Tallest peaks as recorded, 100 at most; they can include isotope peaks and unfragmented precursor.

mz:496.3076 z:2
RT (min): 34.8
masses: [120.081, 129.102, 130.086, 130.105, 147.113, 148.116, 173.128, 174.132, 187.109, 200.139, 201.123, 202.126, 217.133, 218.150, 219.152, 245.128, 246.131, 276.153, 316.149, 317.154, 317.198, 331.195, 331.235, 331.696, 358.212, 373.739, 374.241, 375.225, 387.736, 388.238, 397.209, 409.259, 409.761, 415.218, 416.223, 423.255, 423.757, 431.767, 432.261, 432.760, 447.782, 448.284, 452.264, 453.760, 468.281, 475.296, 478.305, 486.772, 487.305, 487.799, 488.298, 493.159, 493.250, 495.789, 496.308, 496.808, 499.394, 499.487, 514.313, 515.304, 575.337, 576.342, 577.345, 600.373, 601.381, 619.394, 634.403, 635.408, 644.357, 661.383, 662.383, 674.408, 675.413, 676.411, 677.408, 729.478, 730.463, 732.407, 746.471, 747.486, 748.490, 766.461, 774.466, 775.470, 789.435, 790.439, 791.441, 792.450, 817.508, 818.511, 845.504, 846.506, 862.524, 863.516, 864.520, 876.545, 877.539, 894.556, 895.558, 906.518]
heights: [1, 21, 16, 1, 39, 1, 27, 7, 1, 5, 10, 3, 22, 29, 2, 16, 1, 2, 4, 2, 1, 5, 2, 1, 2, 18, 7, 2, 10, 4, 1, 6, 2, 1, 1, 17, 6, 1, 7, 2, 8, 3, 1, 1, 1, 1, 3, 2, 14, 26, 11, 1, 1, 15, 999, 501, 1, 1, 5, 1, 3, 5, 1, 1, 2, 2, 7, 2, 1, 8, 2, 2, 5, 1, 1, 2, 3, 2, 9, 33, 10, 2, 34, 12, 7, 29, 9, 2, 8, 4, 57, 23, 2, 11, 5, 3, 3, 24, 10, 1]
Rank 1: PFIRFIAK, 0.99
Elemental formula: C50H78N12O9; Error: -0.8 ppm; Bonds covered: 7 of 7
Peak labels:
120.081: immonium F
129.102: y(1)-18
130.086: y(1)-17
130.105: y(1)-18 iso1
147.113: y(1)
148.116: y(1) iso1
200.139: y(2)-18
201.123: y(2)-17
202.126: y(2)-17 iso1
217.133: a(2)
218.150: y(2)
219.152: y(2) iso1
245.128: b(2)
246.131: b(2) iso1
331.195: b(5)^2
331.235: y(3)
331.696: b(5)^2 iso1
358.212: b(3)
387.736: b(6)^2
388.238: b(6)^2 iso1
423.255: b(7)^2
423.757: b(7)^2 iso1
447.782: y(7)^2
448.284: y(7)^2 iso1
478.305: y(4)
487.305: prec-18^2
487.799: prec-17^2
488.298: int. RFIA
496.308: prec^2
496.808: prec^2 iso1
514.313: b(4)
634.403: y(5)
635.408: y(5) iso1
644.357: b(5)-17
661.383: b(5)
662.383: b(5) iso1
730.463: y(6)-17
746.471: a(6)
747.486: y(6)
748.490: y(6) iso1
774.466: b(6)
775.470: b(6) iso1
817.508: a(7)
818.511: a(7) iso1
845.504: b(7)
846.506: b(7) iso1
894.556: y(7)
895.558: y(7) iso1

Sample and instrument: These are HCD spectra. Sample: chemically synthesised peptides.